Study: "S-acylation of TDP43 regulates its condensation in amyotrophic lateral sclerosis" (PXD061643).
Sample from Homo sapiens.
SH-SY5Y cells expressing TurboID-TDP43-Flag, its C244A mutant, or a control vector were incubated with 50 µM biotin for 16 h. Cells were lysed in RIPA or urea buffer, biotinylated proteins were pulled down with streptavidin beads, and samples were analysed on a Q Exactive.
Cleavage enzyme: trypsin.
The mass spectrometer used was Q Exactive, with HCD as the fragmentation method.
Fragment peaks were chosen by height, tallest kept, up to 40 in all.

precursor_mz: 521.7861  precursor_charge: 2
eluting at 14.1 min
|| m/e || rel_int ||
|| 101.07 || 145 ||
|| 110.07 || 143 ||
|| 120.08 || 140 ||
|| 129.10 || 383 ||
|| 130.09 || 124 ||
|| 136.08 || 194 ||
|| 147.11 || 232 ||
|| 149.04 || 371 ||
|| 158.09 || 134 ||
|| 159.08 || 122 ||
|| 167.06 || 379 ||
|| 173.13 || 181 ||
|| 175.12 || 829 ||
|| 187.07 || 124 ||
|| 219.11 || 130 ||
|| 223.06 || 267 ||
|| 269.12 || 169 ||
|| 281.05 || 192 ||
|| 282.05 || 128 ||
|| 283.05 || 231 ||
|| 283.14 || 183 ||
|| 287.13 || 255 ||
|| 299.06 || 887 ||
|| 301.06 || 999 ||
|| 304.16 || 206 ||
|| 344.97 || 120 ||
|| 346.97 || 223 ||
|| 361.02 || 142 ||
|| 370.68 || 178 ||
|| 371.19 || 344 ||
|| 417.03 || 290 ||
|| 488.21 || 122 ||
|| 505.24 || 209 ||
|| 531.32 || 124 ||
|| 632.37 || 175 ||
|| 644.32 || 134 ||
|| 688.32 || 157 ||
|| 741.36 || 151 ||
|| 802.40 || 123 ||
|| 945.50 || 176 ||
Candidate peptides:
- PGQQTSVIGR (99%)
Modified residues: none
Precursor mass error: +0.9 ppm
Matched intensity: 18%
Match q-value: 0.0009
Taxon: Homo sapiens
Neutral mass: 1041.558 Da
Peak annotations:
m/z 175.12: y1
m/z 531.32: y5
m/z 632.37: y6
m/z 945.50: y9
m/z 283.14: b3
m/z 158.09: y1-NH3
m/z 101.07: immonium Q